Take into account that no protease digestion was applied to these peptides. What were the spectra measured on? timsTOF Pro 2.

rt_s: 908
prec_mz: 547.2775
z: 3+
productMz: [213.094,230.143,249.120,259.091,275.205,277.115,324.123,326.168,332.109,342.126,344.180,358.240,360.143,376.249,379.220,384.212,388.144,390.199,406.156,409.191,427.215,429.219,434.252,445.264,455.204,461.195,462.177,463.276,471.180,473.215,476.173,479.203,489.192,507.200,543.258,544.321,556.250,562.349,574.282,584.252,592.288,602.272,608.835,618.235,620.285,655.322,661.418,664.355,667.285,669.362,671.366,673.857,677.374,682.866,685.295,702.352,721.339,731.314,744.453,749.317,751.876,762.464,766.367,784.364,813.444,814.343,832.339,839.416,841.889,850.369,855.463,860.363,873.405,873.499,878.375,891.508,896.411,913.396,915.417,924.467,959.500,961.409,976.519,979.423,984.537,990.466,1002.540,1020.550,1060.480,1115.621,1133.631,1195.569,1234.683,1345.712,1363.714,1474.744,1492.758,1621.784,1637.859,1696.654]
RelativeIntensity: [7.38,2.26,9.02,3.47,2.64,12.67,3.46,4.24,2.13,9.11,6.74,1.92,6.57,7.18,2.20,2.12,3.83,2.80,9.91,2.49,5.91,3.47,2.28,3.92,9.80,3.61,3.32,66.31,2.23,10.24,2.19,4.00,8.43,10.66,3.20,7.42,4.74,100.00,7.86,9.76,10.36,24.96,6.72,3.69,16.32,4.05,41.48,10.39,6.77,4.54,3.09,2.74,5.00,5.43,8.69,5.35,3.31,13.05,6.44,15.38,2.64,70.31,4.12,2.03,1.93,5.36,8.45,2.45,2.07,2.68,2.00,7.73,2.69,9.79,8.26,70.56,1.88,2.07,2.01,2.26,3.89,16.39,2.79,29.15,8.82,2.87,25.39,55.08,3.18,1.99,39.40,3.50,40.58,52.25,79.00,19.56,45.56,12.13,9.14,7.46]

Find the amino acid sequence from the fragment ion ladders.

The neutral mass calculated from the precursor m/z 547.2775 and charge 3+ is 1638.811 Da.

y series, reading in from the C-terminus, initial value water plus a proton (19.018):
y2 275.205: +256.187 = perhaps K + K
y3 376.249: +101.044 = T
y4 463.276: +87.027 = S
y5 562.349: +99.073 = V
y6 661.418: +99.069 = V
y7 762.464: +101.046 = T
y8 891.508: +129.044 = E
y9 1020.550: +129.042 = E
y10 1133.631: +113.081 = L/I
y11 1234.683: +101.052 = T
y12 1363.714: +129.031 = E
y13 1492.758: +129.044 = E
How far from the last y ion to MH+? 147.06 = F

b ladder from the N-terminus, baseline proton = 1.007:
b2 277.115: +276.108 = a gap that may be E + F (this step gives no order)
b3 406.156: +129.041 = E
b4 507.200: +101.044 = T
b5 620.285: +113.085 = L/I
b6 749.317: +129.032 = E
b7 878.375: +129.058 = E
b8 979.423: +101.048 = T

That gives FEETLEETVVST<256.187>; these steps do not settle the rest. L stands for leucine or isoleucine, which have the same mass.

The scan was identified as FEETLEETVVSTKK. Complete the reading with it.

256.187: KK, 256.190 by calculation
Peptide mass: 1638.835 Da (calculated).

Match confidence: firm, 99%
Ions assigned: 562.35 = y5, 1363.71 = y12, 891.51 = y8, 762.46 = y7, 463.28 = y4, 1020.55 = y9, 1345.71 = y12-H2O, 1492.76 = y13, 661.42 = y6, 1234.68 = y11, 1133.63 = y10, 979.42 = b8, 1002.54 = y9-H2O, 602.27 = b5-H2O, 1474.74 = y13-H2O, 961.41 = b8-H2O, 620.29 = b5, 749.32 = b6, 731.31 = b6-H2O, 277.12 = b2, 507.20 = b4, 592.29 = a5, 473.22 = internal EETL, 406.16 = b3, 873.50 = y8-H2O, 249.12 = a2, 489.19 = b4-H2O, 878.38 = b7, 860.36 = b7-H2O, 376.25 = y3, 344.18 = internal ETL, 608.84 = y11-H2O 2+, 744.45 = y7-H2O, 326.17 = internal ETL-H2O, 479.20 = a4, 388.14 = b3-H2O, 259.09 = internal EE, 721.34 = a6, 1060.48 = b9-H2O, 673.86 = y12-NH3 2+, 850.37 = a7, 275.21 = y2, 230.14 = internal TK, 1115.62 = y10-H2O, 358.24 = y3-H2O